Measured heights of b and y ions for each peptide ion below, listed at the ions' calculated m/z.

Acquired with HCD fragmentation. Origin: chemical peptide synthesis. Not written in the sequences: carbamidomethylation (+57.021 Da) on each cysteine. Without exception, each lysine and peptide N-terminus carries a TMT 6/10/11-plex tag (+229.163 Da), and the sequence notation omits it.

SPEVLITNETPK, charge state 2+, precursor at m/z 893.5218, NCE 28
317.202, 689 (b1);
376.276, 150 (y1);
473.328, 999 (y2);
543.298, 220 (b3);
574.376, 340 (y3);
642.366, 310 (b4);
703.419, 130 (y4);
735.424, 110 (y11++);
755.450, 370 (b5);
817.462, 170 (y5);
868.534, 370 (b6);
918.509, 450 (y6);
969.582, 130 (b7);
1031.593, 210 (y7);
1083.625, 50 (b8);
1144.677, 150 (y8);
1212.667, 140 (b9);
1243.746, 50 (y9);
1313.715, 170 (b10);
1469.841, 160 (y11)

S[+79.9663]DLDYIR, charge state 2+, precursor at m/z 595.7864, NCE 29
175.119, 649 (y1);
288.203, 100 (y2);
397.169, 120 (b1);
451.266, 999 (y3);
512.195, 300 (b2);
566.293, 120 (y4);
625.280, 70 (b3);
679.377, 420 (y5);
740.307, 509 (b4);
794.404, 110 (y6);
903.370, 210 (b5);
1016.454, 100 (b6)

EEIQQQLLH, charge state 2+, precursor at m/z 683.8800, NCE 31
156.077, 999 (y1);
269.161, 340 (y2);
359.213, 50 (b1);
382.245, 60 (y3);
488.255, 140 (b2);
601.339, 390 (b3);
729.398, 669 (b4);
857.457, 410 (b5);
985.515, 889 (b6);
1098.599, 979 (b7);
1211.683, 929 (b8)

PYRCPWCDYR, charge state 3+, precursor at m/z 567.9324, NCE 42
175.119, 280 (y1);
323.697, 100 (b3++);
338.182, 999 (y2);
403.713, 30 (b4++);
452.239, 20 (b5++);
453.209, 30 (y3);
490.286, 80 (b2);
545.279, 30 (b6++);
613.240, 60 (y4);
625.294, 30 (b7++);
646.387, 20 (b3);
682.807, 110 (b8++);
799.319, 40 (y5);
896.372, 70 (y6);
1056.403, 30 (y7)

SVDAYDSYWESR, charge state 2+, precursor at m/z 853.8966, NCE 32
175.119, 300 (y1);
262.151, 779 (y2);
317.202, 370 (b1);
391.194, 50 (y3);
416.271, 200 (b2);
531.298, 959 (b3);
577.273, 70 (y4);
602.335, 240 (b4);
740.336, 40 (y5);
765.398, 150 (b5);
827.368, 999 (y6);
880.425, 709 (b6);
942.395, 110 (y7);
967.457, 280 (b7);
1105.458, 90 (y8);
1130.520, 280 (b8);
1176.496, 579 (y9);
1291.523, 170 (y10);
1316.600, 100 (b9);
1390.591, 110 (y11);
1445.642, 120 (b10)

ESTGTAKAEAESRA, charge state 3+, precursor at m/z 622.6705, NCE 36
333.188, 999 (y3);
359.213, 214 (b1);
446.245, 71 (b2);
533.268, 214 (y5);
567.332, 357 (b7++);
602.851, 214 (b8++);
660.359, 71 (y11++);
667.372, 571 (b9++);
702.890, 285 (b10++);
710.883, 71 (y12++);
733.348, 143 (y7);
754.399, 357 (y13++);
767.412, 928 (b11++);
810.928, 143 (b12++)

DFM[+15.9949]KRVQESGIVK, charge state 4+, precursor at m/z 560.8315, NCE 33
345.197, 40 (b1);
376.276, 80 (y1);
475.344, 70 (y2);
534.675, 20 (y10+++);
544.829, 999 (y8++);
645.450, 20 (y4);
732.482, 10 (y5)

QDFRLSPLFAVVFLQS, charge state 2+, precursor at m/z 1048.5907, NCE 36
234.108, 60 (y2);
347.193, 10 (y3);
473.256, 150 (b2);
593.843, 60 (b8++);
667.377, 250 (b9++);
702.896, 829 (b10++);
738.932, 50 (y13++);
752.430, 999 (b11++);
776.425, 20 (b4);
801.964, 759 (b12++);
875.498, 270 (b13++);
932.040, 60 (b14++);
976.541, 20 (b6);
996.069, 20 (b15++);
1186.678, 30 (b8);
1333.747, 30 (b9);
1404.784, 70 (b10);
1476.857, 40 (y13);
1503.852, 70 (b11);
1602.921, 40 (b12);
1623.926, 30 (y14);
1749.989, 20 (b13)

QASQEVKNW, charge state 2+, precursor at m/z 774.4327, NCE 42
319.140, 20 (y2);
358.229, 859 (b1);
429.266, 390 (b2);
516.298, 310 (b3);
615.366, 110 (b7++);
644.357, 450 (b4);
672.388, 60 (b8++);
676.398, 390 (y3);
773.399, 999 (b5);
775.466, 180 (y4);
872.468, 420 (b6);
904.509, 90 (y5);
1032.568, 50 (y6);
1119.600, 90 (y7);
1190.637, 170 (y8)

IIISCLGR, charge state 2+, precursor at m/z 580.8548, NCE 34
175.119, 390 (y1);
232.140, 40 (y2);
343.254, 799 (b1);
345.224, 60 (y3);
456.338, 509 (b2);
505.255, 70 (y4);
569.422, 350 (b3);
592.287, 250 (y5);
656.454, 190 (b4);
705.371, 370 (y6);
816.485, 330 (b5);
818.455, 999 (y7);
929.569, 160 (b6);
986.591, 230 (b7)

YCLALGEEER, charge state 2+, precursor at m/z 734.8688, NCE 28
175.119, 749 (y1);
304.162, 999 (y2);
393.234, 290 (b1);
433.204, 300 (y3);
553.264, 170 (b2);
619.268, 140 (y5);
666.348, 210 (b3);
732.352, 110 (y6);
737.385, 440 (b4);
803.389, 210 (y7);
850.469, 420 (b5);
907.491, 130 (b6);
916.473, 110 (y8);
1036.533, 300 (b7);
1076.504, 310 (y9);
1165.576, 519 (b8);
1294.619, 330 (b9)

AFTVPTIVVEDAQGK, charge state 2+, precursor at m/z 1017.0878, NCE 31
301.207, 180 (b1);
376.276, 170 (y1);
433.297, 150 (y2);
448.276, 170 (b2);
549.323, 490 (b3);
561.356, 100 (y3);
632.393, 320 (y4);
648.392, 999 (b4);
693.396, 30 (y11++);
745.445, 10 (b5);
747.420, 120 (y5);
846.492, 60 (b6);
876.462, 120 (y6);
959.576, 110 (b7);
975.531, 140 (y7);
1058.645, 90 (b8);
1074.599, 170 (y8);
1157.713, 50 (b9);
1187.683, 50 (y9);
1286.756, 40 (b10);
1288.731, 50 (y10);
1385.784, 939 (y11);
1401.783, 90 (b11);
1472.820, 20 (b12);
1484.852, 70 (y12);
1585.900, 60 (y13);
1600.878, 20 (b13);
1657.900, 10 (b14);
1732.968, 40 (y14)

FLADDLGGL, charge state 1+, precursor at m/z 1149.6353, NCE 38
377.239, 999 (b1);
490.323, 519 (b2);
561.360, 200 (b3);
676.387, 380 (b4);
773.404, 20 (y8);
791.414, 779 (b5);
904.498, 60 (b6);
961.519, 50 (b7);
1018.541, 30 (b8)

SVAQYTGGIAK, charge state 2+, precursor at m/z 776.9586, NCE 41
317.202, 989 (b1);
376.276, 999 (y1);
416.271, 739 (b2);
447.313, 539 (y2);
487.308, 689 (b3);
560.397, 70 (y3);
615.366, 729 (b4);
617.418, 110 (y4);
674.440, 390 (y5);
775.488, 370 (y6);
778.430, 230 (b5);
879.477, 140 (b6);
936.499, 100 (b7);
938.551, 210 (y7);
993.520, 310 (b8);
1066.609, 80 (y8);
1106.604, 70 (b9);
1137.646, 120 (y9);
1177.641, 80 (b10)